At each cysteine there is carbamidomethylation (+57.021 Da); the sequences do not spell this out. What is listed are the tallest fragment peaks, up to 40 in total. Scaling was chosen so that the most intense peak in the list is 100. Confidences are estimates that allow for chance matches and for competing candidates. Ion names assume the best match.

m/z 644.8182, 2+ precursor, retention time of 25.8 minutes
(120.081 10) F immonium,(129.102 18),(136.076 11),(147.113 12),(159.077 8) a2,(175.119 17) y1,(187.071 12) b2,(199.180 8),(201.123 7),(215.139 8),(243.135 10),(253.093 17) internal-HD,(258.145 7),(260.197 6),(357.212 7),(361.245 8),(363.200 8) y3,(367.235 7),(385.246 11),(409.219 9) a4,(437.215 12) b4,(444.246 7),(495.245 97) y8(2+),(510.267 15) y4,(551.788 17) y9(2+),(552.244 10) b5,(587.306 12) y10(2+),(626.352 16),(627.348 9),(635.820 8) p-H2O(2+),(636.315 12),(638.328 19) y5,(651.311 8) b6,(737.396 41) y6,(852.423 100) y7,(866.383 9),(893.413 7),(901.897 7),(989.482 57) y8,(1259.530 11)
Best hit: DALHDVQFSTR
ID confidence: near certain, 99%
Modifications: none | Elemental formula: C55H85N17O19 | Theoretical neutral mass: 1287.6208 Da | Precursor mass error: +0.8 ppm | Intensity explained: 71% | Bond coverage: 9 of 10 | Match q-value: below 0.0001 | Measured neutral mass: 1287.622 Da

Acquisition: The specimen is from Homo sapiens. The sample: strain: HEK-293T; material: cells; genotype: Flag-CDK4 overexpression; treatment: anti-Flag immunoprecipitation; time: 48 h after transfection; extract: Flag M2-agarose pull-down, SDS-PAGE. The protease used was trypsin. Fragmentation by HCD; spectra measured on Orbitrap Fusion Lumos.